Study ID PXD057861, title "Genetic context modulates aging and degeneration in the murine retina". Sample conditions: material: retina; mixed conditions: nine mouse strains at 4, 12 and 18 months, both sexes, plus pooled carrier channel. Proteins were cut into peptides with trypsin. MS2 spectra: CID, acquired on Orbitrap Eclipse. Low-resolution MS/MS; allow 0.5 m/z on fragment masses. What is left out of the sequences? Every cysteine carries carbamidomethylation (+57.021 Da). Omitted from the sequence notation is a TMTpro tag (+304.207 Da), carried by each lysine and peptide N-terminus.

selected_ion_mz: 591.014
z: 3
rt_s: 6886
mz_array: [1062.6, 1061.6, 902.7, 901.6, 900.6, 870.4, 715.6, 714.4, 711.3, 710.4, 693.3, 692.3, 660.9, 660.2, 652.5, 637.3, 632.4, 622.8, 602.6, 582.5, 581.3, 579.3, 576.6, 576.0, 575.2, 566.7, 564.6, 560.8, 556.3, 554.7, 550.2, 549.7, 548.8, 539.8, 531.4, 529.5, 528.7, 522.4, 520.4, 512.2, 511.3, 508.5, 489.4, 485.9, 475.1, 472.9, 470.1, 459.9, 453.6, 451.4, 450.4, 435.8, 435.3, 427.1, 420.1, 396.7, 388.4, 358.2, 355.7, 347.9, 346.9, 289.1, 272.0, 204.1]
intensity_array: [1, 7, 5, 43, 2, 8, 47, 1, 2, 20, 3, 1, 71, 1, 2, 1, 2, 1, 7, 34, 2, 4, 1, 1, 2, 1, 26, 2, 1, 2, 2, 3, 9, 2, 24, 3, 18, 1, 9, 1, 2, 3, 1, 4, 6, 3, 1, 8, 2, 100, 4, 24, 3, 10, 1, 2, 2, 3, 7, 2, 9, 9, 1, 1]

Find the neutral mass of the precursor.
Result 1770.020 Da; calc: (m/z − 1.00728) × 3.

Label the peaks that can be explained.
  582.5 y2 +MK
  710.4 y3 +Q
  355.7 y3^2+
  870.4 y4 +C
  435.8 y4^2+
  528.7 y5^2+ +W
  602.6 b3 +ALL
  715.6 b4 +L
  358.2 b4^2+
  901.6 b5 +W
  1061.6 b6 +C
  531.4 b6^2+
  660.9 b8^2+ +QM
  451.4 y1 or b5^2+
  711.3 y3 isotope
  902.7 b5 isotope
  1062.6 b6 isotope

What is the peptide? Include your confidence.
ALLLWCQMK
Est. probability: 99%
Also possible: none

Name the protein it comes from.
Spectrin beta chain, erythrocytic (Sptb, P15508), residues 178 to 186 (other genes whose proteins hold it: 3).

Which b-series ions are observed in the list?
b3, b4, b5, b6 and b8.

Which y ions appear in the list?
y2, y3, y4 and y5.

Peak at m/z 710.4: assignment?
Identity of m/z 710.4: y3 - the last 3 residues (QMK), charge 1+.